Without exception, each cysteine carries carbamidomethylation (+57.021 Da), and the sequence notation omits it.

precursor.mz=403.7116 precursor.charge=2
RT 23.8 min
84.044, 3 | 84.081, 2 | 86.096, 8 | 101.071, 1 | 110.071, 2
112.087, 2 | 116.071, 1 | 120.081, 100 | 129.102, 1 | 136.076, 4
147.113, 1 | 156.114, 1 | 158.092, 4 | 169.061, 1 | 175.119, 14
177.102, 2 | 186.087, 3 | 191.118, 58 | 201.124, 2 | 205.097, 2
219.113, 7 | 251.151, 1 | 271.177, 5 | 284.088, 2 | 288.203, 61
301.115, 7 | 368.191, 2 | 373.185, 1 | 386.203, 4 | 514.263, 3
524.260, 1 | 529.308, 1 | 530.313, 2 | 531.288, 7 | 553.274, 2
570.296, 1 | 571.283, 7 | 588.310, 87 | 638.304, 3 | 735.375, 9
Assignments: 84.044 -> imm(Q-NH3); 86.096 -> imm(L/I); 101.071 -> imm(Q); 112.087 -> imm(R-NH3); 120.081 -> imm(F); 158.092 -> y1-NH3; 175.119 -> y1; 177.102 -> FG-CO internal; 186.087 -> GQ internal; 191.118 -> a2; 205.097 -> FG internal; 219.113 -> b2; 271.177 -> y2-NH3; 288.203 -> y2; 301.115 -> GQD internal; 368.191 -> y6(2+); 386.203 -> y3-NH3; 514.263 -> y4-NH3; 531.288 -> y4; 570.296 -> y5-H2O; 571.283 -> y5-NH3; 588.310 -> y5; 735.375 -> y6
Assignment: AFGQDLR
Estimated probability: 0.99
Modifications: none; Molecular formula: C35H55N11O11; Precursor error: +0.5 ppm; Share of listed intensity explained: 93%; Backbone bonds with an ion: 5 of 6; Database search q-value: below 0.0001; Source protein: Ribosomal protein RPL17 (RPL17, A0A125YQZ8); Residues: 17-23; Organism: Toxoplasma gondii; Measured neutral mass: 805.409 Da

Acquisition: Sample species: Toxoplasma gondii ME49. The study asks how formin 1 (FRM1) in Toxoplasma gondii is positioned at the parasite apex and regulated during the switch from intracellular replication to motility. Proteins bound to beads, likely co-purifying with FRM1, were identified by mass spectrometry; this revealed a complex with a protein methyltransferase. The enzyme used for digestion was trypsin. For these measurements the instrument was Orbitrap Eclipse.